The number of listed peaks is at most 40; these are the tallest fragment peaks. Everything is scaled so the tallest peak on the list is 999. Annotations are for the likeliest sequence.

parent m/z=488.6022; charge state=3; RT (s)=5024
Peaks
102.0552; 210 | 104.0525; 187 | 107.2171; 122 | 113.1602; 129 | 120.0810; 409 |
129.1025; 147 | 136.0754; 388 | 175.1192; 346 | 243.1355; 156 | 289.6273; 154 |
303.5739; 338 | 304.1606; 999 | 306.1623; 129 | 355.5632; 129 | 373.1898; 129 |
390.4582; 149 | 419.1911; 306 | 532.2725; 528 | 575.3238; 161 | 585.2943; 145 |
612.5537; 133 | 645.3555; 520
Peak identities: y1 +R at 175.1192, y2 +E at 304.1606, y3 +D at 419.1911, y4 +L at 532.2725, y5 +L at 645.3555, b6 at 575.3238, internal-LGAM at 373.1898, imm(E) at 102.0552, imm(M) at 104.0525, imm(Y) at 136.0754
Assignment: IGYLGAMLLLDER - almost certain, 99%
Modifications: none | Formula: C66H110N16O19S | Calculated monoisotopic mass: 1462.7854 Da | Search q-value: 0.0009 | Protein's organism: Bos taurus | Precursor neutral mass: 1462.785 Da

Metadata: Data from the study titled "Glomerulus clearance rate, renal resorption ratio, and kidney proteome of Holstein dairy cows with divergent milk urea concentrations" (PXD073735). Sample organism: Bos taurus. Conditions of this sample: strain: German Holstein; material: kidney cortex and medulla; medium: total mixed ration, 15% crude protein. Proteolytic enzyme: trypsin. Note that the instrument was Q Exactive HF.